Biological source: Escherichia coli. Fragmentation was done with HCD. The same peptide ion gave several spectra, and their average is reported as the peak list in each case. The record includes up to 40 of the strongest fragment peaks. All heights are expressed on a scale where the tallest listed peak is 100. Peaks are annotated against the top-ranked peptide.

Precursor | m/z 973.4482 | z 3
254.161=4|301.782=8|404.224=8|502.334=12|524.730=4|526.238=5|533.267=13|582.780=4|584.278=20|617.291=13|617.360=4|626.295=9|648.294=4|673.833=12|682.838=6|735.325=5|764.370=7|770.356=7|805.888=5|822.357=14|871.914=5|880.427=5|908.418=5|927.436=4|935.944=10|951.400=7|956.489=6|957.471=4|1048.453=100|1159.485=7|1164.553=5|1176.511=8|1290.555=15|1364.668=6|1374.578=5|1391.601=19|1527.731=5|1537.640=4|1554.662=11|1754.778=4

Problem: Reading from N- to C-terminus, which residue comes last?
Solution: Arginine [R].

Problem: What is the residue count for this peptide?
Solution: Length: 26 residues.

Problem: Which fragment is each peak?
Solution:
- y4+, 404.224
- y5+, 533.267
- y6+, 648.294
- y7+, 735.325
- y8+, 822.357
- y9+, 951.400
- y10+, 1048.453
- y10++, 524.730
- y11+, 1176.511
- y12+, 1290.555
- y13+, 1391.601
- y14+, 1554.662
- y16+, 1754.778
- b2+, 254.161
- b5+, 584.278
- b6+, 770.356
- b9++, 526.238
- b10+, 1164.553
- b10++, 582.780
- b11++, 626.295
- b12+, 1364.668
- b12++, 682.838
- b13+, 1527.731
- b13++, 764.370
- b15++, 871.914
- b16++, 935.944
- y11-NH3+, 1159.485
- y13-NH3+, 1374.578
- y14-NH3+, 1537.640
- b11-H2O++, 617.291
- b12-H2O++, 673.833
- b14-H2O++, 805.888
- b16-NH3++, 927.436

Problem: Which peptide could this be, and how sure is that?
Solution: RPTNDWHGSLSLYTNQPESSDEGATR
Probability: 99%

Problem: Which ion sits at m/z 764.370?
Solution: The ion observed at m/z 764.370 is b13++. It represents the first 13 residues (RPTNDWHGSLSLY), charge 2+.

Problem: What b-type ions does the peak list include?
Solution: b2, b5, b6, b9, b10, b11, b12, b13, b15 and b16.

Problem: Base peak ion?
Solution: m/z 1048.453 corresponds to y10+, i.e. the last 10 residues (PESSDEGATR), charge 1+.